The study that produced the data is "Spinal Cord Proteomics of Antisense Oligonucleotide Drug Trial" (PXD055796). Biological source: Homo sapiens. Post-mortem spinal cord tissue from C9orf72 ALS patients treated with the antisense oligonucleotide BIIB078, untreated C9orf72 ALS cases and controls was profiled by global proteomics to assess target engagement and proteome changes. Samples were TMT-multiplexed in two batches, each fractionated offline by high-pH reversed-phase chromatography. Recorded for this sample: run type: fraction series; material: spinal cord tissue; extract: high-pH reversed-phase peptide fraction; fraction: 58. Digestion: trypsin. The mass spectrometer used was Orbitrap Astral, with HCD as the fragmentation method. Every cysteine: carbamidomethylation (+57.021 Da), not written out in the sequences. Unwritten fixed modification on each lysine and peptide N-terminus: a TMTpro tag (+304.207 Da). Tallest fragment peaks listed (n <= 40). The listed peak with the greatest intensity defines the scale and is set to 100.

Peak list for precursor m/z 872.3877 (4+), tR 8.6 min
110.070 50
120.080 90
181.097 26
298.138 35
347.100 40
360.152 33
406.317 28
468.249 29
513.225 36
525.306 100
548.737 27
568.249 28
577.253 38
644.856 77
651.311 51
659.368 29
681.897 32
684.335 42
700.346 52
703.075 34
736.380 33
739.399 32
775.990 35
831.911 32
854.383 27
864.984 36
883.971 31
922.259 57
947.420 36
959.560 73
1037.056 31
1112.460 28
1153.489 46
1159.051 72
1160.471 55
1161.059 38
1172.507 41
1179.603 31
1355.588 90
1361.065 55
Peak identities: {"y12": 1355.588, "b3": 651.311, "b8": 1153.489, "imm(H)": 110.070, "imm(F)": 120.080}
Peptide: EGCVCDAGFVLSGDTCVPVGQCGCLHDGR
Certainty: 60%
Not ruled out: nothing close
Measured neutral mass: 3485.522 Da